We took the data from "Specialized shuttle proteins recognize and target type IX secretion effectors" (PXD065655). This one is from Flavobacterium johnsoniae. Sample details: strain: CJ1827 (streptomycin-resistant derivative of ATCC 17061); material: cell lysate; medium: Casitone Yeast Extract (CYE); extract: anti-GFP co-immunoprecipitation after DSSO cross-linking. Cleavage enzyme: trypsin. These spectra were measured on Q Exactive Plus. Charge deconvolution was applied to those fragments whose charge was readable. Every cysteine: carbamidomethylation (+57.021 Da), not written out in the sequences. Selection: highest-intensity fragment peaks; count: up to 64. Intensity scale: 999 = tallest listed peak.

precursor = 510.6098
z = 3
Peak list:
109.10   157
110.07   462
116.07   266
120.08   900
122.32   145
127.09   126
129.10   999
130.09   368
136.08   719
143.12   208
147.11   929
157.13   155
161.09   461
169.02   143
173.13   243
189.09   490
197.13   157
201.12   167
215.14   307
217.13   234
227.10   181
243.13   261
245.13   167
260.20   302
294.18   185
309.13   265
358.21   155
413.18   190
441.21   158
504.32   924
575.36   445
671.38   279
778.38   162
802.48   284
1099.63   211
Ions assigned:
| m/z | ion |
|---|---|
| 147.11 | y1+ |
| 260.20 | y2+ |
| 504.32 | y4+ |
| 575.36 | y5+ |
| 802.48 | y7+ |
| 671.38 | y12++ |
| 189.09 | b2+ |
| 129.10 | y1-H2O+ |
| 130.09 | y1-NH3+ |
| 778.38 | b8-CH4SO+ |
| 413.18 | b8-NH3++ |
| 161.09 | a2+ |
| 217.13 | int(PF-CO) |
| 245.13 | int(PF) |
| 358.21 | int(PFI) |
| 110.07 | imm H |
| 120.08 | imm F |
Best hit: TSAM(ox)HAINIAPFIK (90%)
Monoisotopic mass: 1528.8072 Da; Precursor mass error: +0.3 ppm; Explained intensity: 66%; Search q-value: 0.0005